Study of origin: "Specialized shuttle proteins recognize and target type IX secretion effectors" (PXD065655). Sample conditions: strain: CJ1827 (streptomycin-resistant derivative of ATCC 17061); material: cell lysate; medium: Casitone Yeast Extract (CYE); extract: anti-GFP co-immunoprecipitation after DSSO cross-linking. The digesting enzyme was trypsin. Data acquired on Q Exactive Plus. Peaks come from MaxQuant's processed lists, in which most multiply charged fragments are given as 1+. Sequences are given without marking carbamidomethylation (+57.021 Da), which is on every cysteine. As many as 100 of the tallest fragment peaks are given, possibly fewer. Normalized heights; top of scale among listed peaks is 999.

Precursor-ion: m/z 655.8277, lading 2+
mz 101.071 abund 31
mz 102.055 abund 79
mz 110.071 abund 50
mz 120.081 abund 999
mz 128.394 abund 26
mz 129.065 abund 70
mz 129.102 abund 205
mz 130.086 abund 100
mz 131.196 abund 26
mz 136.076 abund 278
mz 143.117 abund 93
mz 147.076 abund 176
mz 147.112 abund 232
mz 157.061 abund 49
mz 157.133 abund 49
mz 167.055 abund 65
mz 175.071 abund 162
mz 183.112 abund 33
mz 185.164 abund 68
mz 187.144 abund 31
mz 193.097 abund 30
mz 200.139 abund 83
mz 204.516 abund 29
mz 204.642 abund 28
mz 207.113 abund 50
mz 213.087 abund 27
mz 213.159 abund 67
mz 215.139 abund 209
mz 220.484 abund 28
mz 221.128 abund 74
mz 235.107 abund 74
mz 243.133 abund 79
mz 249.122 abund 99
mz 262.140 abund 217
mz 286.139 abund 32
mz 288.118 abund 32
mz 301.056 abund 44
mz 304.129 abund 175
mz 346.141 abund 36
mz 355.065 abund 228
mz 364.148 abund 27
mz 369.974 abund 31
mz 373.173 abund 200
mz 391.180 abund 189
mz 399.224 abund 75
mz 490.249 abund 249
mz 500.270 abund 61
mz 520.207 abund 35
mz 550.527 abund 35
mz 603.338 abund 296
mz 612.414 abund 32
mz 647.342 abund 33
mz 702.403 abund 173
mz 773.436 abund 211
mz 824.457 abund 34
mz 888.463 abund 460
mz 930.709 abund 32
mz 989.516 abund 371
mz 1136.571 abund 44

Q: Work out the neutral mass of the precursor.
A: It is 1309.641 Da, since (m/z − 1.00728) × 2 gives that value.

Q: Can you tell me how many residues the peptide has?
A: It has 12 residues.

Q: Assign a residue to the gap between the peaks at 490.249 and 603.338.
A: Gap: 113.089 | Match: leucine or isoleucine (L/I) | Residue mass: 113.084

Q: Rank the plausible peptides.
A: SSFTDAVLVEDK
Posterior probability: 90%
Next best: SSFTDAVIVEDK 5%

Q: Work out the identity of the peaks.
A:
imm(E)	102.055
imm(F)	120.081
y1-H2O	129.102
y1-NH3	130.086
a2	147.076
y1	147.112
b2-H2O	157.061
b2	175.071
internal-VL-CO	185.164
internal-SF-CO	207.113
internal-VL	213.159
internal-FT-CO	221.128
internal-SF	235.107
internal-FT	249.122
y2	262.140
internal-DAV	286.139
internal-TDA	288.118
b3-H2O	304.129
internal-FTD-H2O	346.141
internal-FTD	364.148
y3-H2O	373.173
y3	391.180
internal-DAVL	399.224
y4	490.249
b5-H2O	520.207
y5	603.338
y6	702.403
y7	773.436
y8	888.463
y9	989.516
y10	1136.571

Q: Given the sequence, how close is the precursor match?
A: m/z (calc) = 655.8274; error = +0.5 ppm.

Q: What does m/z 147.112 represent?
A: The m/z 147.112 peak is y1, meaning the last residue (K), charge 1+.

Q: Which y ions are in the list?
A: y1, y2, y3, y4, y5, y6, y7, y8, y9 and y10.